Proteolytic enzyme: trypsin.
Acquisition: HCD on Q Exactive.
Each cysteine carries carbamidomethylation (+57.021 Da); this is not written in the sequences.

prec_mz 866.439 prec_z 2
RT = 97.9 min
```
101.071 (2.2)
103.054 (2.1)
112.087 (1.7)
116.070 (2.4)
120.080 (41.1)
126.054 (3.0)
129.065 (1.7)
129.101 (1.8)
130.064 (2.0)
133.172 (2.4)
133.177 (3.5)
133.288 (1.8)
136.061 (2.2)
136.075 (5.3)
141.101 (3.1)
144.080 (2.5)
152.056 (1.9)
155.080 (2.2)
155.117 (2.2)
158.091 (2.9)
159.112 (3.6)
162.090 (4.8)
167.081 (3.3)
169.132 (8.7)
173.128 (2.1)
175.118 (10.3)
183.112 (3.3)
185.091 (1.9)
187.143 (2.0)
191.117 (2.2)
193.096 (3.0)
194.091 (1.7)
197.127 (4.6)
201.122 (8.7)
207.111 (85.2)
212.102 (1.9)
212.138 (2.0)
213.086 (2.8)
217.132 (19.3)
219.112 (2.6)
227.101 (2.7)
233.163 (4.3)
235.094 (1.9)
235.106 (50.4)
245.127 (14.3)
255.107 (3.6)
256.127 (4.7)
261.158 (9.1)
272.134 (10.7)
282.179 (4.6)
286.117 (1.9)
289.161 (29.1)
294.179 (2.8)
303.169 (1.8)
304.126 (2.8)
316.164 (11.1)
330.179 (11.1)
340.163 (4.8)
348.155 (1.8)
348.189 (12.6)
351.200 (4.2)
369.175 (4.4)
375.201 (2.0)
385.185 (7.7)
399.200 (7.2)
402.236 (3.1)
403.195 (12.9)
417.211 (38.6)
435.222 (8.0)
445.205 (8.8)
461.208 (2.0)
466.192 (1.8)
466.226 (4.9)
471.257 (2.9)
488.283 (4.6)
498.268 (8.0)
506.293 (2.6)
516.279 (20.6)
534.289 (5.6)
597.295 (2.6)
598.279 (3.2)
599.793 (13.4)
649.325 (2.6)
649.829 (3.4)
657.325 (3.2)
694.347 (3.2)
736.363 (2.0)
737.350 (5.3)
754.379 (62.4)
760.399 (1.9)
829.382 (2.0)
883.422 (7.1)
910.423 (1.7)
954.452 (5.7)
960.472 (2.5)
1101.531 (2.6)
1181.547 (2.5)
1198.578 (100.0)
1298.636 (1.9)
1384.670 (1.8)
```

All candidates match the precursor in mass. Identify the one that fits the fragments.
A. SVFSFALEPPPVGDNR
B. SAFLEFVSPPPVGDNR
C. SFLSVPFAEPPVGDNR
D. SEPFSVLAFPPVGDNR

The answer is C, SFLSVPFAEPPVGDNR. Matched b and y ions stand at 5 for A, 5 for B, 16 for C and 6 for D.

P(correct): 99%
Identified fragments:
175.118  y1 +R
289.161  y2 +N
461.208  y4 +GD
657.325  y6 +PV
754.379  y7 +P
883.422  y8 +E
954.452  y9 +A
1101.531  y10 +F
1198.578  y11 +P
599.793  y11++
649.325  y12++ +V
1384.670  y13 +S
235.106  b2 +SF
348.189  b3 +L
435.222  b4 +S
534.289  b5 +V
158.091  y1-NH3
272.134  y2-NH3
736.363  y7-H2O
737.350  y7-NH3
1181.547  y11-NH3
330.179  b3-H2O
417.211  b4-H2O
516.279  b5-H2O
760.399  b7-H2O
960.472  b9-H2O
207.111  a2
506.293  a5
169.132  internal VP-CO
173.128  internal LS-CO
183.112  internal LS-H2O
191.117  internal FA-CO
197.127  internal VP
201.122  internal LS
217.132  internal PF-CO
219.112  internal FA
227.101  internal EP
233.163  internal FL-CO
245.127  internal PF
261.158  internal FL
294.179  internal PPV
316.164  internal PFA
348.155  internal FAE
351.200  internal PPVG
369.175  internal PVGD
445.205  internal PFAE
466.226  internal PPVGD
112.087  imm(R-NH3)
120.080  imm(F)
649.829  y12++ isotope